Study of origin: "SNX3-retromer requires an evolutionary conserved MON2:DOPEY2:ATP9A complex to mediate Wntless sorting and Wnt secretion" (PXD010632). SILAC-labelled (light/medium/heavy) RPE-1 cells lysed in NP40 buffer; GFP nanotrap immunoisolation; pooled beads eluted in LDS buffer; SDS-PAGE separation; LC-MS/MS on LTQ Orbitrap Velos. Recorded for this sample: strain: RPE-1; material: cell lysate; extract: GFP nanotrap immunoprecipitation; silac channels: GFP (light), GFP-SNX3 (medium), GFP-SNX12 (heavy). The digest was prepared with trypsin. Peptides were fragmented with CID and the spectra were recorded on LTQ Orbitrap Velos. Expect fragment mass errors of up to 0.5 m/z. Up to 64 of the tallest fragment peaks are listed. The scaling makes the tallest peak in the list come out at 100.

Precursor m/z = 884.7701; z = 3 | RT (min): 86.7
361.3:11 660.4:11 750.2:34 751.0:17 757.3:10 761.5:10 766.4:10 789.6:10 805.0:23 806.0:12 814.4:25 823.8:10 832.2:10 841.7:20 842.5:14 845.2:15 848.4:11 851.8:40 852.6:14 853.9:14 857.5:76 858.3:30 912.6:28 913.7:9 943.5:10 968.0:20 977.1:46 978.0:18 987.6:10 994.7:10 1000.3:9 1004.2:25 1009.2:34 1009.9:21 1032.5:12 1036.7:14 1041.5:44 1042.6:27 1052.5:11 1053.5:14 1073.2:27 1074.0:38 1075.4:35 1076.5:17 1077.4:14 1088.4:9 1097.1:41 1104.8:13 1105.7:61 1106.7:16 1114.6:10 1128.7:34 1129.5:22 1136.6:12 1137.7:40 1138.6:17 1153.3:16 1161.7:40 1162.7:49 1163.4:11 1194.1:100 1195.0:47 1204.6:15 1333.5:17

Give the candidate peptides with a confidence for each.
{"EK[+8.0142]LQEEM[+15.9949]LQR[+10.0083]EEAENTLQSFR[+10.0083]": "99%"}

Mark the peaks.
1194.1 [y19^2+], 1137.7 [y18^2+], 1074.0 [y17^2+], 1075.4 [y9], 750.2 [y12^2+], 1009.2 [y16^2+], 1004.2 [y8], 814.4 [y13^2+], 1076.5 [y9 isotope], 1333.5 [y11], 1153.3 [b9], 1204.6 [y10], 1053.5 [b17^2+], 660.4 [b10^2+ or y5], 761.5 [y6], 789.6 [b12^2+]

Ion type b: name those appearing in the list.
b9, b12 and b17.

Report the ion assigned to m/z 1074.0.
m/z 1074.0 is labelled y17^2+, which refers to the last 17 residues (EEMLQREEAENTLQSFR), charge 2+.